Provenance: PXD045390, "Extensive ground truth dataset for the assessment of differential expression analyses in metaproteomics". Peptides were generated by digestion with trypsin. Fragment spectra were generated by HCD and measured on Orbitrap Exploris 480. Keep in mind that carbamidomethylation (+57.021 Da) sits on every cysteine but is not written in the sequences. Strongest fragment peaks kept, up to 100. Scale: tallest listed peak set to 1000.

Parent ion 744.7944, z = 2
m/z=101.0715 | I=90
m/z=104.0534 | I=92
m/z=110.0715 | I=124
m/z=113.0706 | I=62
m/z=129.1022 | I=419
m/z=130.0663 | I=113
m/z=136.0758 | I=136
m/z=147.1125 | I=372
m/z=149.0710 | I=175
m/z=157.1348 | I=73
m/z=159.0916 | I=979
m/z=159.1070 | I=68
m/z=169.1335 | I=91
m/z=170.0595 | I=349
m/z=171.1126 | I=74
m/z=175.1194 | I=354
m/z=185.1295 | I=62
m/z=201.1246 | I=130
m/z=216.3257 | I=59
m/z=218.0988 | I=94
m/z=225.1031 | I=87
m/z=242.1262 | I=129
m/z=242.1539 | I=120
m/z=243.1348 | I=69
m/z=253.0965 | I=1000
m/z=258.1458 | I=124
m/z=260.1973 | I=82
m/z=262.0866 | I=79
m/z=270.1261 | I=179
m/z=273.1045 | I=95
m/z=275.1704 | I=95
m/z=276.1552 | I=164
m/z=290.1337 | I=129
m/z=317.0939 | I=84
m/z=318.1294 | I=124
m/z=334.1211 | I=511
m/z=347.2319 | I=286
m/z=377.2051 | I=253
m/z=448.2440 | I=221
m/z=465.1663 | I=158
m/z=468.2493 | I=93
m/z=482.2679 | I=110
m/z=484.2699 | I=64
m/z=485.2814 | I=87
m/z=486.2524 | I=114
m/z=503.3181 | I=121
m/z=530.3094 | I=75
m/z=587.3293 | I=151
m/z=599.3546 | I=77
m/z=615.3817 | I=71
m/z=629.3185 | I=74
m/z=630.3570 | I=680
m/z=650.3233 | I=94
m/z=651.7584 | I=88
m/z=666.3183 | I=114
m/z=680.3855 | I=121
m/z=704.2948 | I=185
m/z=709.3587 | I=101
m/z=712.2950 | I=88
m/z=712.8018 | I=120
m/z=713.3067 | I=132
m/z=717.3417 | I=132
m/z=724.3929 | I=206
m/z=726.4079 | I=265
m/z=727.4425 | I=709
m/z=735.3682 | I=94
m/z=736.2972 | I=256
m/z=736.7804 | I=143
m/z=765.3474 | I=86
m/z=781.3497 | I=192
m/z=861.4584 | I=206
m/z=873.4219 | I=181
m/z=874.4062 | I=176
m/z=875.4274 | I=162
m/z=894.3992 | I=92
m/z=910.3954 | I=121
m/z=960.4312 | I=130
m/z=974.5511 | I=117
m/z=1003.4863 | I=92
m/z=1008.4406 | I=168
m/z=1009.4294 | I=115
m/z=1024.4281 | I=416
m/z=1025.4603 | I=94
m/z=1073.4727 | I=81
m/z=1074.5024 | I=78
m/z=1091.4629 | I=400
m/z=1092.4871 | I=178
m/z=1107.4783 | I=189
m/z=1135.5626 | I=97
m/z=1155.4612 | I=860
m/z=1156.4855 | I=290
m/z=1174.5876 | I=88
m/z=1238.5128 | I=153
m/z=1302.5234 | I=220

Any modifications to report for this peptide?
Yes, modified as follows: oxidation on M2 and oxidation on M8.

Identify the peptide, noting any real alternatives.
WM[Oxidation]MNEDAM[Oxidation]ATEK - 95%

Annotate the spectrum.
159.0916 (W immonium); 1155.4612 (y10); 334.1211 (b2); 129.1022 (y1-H2O); 1024.4281 (y9); 147.1125 (y1); 736.2972 (precursor-NH3++); 377.2051 (y3); 448.2440 (y4); 1302.5234 (y11); 781.3497 (y7); 270.1261 (b2-CH4SO); 276.1552 (y2); 465.1663 (b3); 1238.5128 (y11-CH4SO); 717.3417 (y7-CH4SO); 713.3067 (precursor-CH4SO++ isotope); 960.4312 (y9-CH4SO); 258.1458 (y2-H2O); 910.3954 (y8); 712.8018 (precursor-CH4SO++); 666.3183 (y6); 104.0534 (M immonium); 651.7584 (y11++)

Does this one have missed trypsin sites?
No missed sites.

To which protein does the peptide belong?
Transaldolase (tal, B5ZQY2, Rhizobium leguminosarum), residues 282 to 293; it is shared, with other genes numbering 1.

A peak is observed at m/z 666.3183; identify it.
That's y6 at m/z 666.3183, in other words the last 6 residues (AMATEK), charge 1+.